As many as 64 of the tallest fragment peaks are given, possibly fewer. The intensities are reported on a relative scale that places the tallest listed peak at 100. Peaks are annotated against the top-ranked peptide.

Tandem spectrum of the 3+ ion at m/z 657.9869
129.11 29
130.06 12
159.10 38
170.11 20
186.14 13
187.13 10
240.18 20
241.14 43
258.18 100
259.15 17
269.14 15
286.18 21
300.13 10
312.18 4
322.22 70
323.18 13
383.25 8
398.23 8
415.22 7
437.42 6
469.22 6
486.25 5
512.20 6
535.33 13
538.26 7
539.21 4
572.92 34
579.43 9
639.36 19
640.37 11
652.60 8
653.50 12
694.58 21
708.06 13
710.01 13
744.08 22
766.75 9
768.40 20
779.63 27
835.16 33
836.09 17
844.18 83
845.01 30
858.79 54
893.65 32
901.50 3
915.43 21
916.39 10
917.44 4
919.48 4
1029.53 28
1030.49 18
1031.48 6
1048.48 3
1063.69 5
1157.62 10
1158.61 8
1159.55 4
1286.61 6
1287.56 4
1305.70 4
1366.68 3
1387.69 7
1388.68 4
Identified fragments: y2 (322.22); y3 (437.42); y4 (538.26); y5 (639.36); y6 (768.40); y7 (915.43); y8 (1029.53); y9 (1157.62); y9 2+ (579.43); y10 (1286.61); y11 (1387.69); y11 2+ (694.58); y12 2+ (744.08); y13 2+ (779.63); y14 2+ (844.18); y15 2+ (893.65); b2 (286.18); b3 (415.22); b4 (486.25); y14-H2O 2+ (835.16); b3-NH3 (398.23); b4-NH3 (469.22); a2 (258.18); a11 (1305.70); imm(W) (159.10); y4 M+1 (539.21); y7 M+1 (916.39); y8 M+1 (1030.49); y9 M+1 (1158.61); y10 M+1 (1287.56); y11 M+1 (1388.68)
Top hit: WVEAVTEKNFETTDFR (very strong)
Elemental formula: C89H130N22O29
Calculated mass: 1970.9374 Da
Mass error: +0.7 ppm
Matched intensity: 59%
Source protein: LIM domain only 7 (Lmo7, A0AAQ4VMW3)
Position in protein: 21-36
Measured neutral mass: 1970.939 Da
Residues whose order the peaks leave open: F15-R16

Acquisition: Species of origin: Mus musculus. Sample details: strain: TX1072 female embryonic stem cell line or derived clone; material: embryonic stem cell nuclear extract; extract: anti-FLAG immunoprecipitation, on-bead digest. Enzyme: trypsin. Fragment spectra were generated by HCD and measured on Orbitrap Fusion. The fragment scans are low resolution (about ±0.5 m/z).